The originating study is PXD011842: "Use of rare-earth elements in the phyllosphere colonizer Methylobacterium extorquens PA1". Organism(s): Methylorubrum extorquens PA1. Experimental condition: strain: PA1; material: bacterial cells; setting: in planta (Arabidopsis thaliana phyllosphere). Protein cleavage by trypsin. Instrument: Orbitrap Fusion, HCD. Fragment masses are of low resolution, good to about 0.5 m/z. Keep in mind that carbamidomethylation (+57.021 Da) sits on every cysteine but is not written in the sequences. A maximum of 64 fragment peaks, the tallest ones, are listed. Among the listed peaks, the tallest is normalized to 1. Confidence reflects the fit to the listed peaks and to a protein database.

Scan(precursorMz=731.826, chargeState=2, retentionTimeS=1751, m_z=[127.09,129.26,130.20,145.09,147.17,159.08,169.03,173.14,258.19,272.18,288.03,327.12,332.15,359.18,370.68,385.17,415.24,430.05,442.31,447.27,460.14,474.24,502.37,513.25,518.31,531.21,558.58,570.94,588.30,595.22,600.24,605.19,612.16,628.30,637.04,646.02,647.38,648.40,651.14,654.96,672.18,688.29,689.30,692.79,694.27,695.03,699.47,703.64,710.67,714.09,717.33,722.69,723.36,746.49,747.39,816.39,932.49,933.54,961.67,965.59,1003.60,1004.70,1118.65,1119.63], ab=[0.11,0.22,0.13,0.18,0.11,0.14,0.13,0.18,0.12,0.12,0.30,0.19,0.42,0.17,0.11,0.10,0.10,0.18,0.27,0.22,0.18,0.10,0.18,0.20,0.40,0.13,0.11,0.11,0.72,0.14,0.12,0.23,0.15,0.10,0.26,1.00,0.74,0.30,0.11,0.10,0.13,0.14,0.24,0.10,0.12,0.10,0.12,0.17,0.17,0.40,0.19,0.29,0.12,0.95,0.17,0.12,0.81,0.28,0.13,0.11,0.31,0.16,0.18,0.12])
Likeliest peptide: GDN(+0.98)GDAWVEADGKK
Estimated probability: 99%
Mods: deamidation on N3 | Share of listed intensity explained: 64% | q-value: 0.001 | Source protein: Chaperone protein DnaK (dnaK, A9W6R7) | Organism: Methylorubrum extorquens | Stretches of unproven order: G1-D2, G12-K13
Interpreted peaks: [(145.09, "a2"), (147.17, "y1"), (159.08, "imm. W"), (173.14, "b2"), (258.19, "y2-NH3"), (288.03, "b3"), (327.12, "b4-H2O"), (332.15, "y3"), (447.27, "y4"), (460.14, "b5"), (502.37, "y9++"), (513.25, "b6-H2O"), (518.31, "y5"), (531.21, "b6"), (588.30, "y11++"), (646.02, "y12++"), (647.38, "y6"), (648.40, "y6 isotope"), (689.30, "a7"), (717.33, "b7"), (746.49, "y7"), (747.39, "y7 isotope"), (816.39, "b8"), (932.49, "y8"), (933.54, "y8 isotope"), (1003.60, "y9"), (1004.70, "y9 isotope"), (1118.65, "y10"), (1119.63, "y10 isotope")]